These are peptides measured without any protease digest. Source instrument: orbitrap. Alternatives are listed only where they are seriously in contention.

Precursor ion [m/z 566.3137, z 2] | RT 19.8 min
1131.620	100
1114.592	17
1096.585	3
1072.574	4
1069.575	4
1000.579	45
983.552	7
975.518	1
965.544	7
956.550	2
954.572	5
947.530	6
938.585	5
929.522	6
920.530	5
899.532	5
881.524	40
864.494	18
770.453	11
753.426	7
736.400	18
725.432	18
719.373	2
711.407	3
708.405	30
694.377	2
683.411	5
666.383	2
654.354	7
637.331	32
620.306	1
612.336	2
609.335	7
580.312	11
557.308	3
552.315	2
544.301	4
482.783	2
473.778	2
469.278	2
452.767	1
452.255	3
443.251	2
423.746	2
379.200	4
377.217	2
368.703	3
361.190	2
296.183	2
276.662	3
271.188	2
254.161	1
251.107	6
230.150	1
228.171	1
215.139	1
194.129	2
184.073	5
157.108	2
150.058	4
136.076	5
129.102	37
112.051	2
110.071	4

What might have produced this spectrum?
RRFHGVKTM (confidence 99%)

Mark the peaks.
110.07 immonium H
150.06 y(1)
251.11 y(2)
296.18 b(2)-NH3
361.19 y(3)-H2O
368.70 b(6)-NH3++
377.22 b(6)++
379.20 y(3)
443.25 b(3)-NH3
482.78 b(8)-H2O++
557.31 precursor-H2O++
580.31 b(4)-NH3
637.33 b(5)-NH3
654.35 b(5)
725.43 a(6)
736.40 b(6)-NH3
753.43 b(6)
864.49 b(7)-NH3
881.52 b(7)
965.54 b(8)-NH3
975.52 y(8)
1131.62 precursor

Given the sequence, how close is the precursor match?
m/z (calc) = 566.3138; error = -0.2 ppm.